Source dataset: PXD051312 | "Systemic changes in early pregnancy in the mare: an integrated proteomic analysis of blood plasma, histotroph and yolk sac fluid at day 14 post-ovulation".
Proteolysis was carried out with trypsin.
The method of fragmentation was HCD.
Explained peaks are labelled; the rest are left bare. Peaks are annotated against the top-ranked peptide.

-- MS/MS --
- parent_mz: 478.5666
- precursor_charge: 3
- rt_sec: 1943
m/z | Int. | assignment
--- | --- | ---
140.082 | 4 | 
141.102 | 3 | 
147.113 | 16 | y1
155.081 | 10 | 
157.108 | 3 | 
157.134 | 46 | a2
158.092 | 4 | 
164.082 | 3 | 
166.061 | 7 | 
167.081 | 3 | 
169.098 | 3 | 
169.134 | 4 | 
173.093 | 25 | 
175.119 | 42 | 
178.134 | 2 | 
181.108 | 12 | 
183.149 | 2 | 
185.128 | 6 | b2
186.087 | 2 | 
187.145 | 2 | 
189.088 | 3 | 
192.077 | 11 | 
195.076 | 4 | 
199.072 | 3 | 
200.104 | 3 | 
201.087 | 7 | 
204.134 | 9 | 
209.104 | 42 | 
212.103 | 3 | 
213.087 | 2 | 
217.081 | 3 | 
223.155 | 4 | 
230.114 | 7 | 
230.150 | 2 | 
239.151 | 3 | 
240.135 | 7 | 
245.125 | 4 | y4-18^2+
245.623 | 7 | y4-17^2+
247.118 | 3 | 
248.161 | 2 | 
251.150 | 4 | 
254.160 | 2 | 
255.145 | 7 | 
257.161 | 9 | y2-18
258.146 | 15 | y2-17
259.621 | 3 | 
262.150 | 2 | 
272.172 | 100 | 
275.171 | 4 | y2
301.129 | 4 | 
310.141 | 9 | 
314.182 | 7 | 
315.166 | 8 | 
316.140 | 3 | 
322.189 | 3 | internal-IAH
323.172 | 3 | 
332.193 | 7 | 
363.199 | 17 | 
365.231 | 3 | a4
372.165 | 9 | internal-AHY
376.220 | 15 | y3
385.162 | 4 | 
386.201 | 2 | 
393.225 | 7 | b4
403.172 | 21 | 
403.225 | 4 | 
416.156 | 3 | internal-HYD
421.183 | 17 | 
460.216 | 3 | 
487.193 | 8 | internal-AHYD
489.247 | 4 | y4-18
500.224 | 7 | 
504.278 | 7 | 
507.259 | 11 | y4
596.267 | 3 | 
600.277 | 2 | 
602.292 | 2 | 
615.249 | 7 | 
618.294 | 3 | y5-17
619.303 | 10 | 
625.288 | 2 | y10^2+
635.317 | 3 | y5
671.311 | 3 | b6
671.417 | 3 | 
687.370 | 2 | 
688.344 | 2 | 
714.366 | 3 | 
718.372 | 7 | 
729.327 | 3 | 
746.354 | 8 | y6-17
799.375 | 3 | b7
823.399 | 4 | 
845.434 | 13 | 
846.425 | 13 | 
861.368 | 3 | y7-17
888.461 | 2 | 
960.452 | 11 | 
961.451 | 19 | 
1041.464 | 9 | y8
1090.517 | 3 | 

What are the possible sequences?
AIAHYDQQMTQK
Estimated confidence: secure, 99%

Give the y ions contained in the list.
y1, y2, y3, y4, y5, y8 and y10.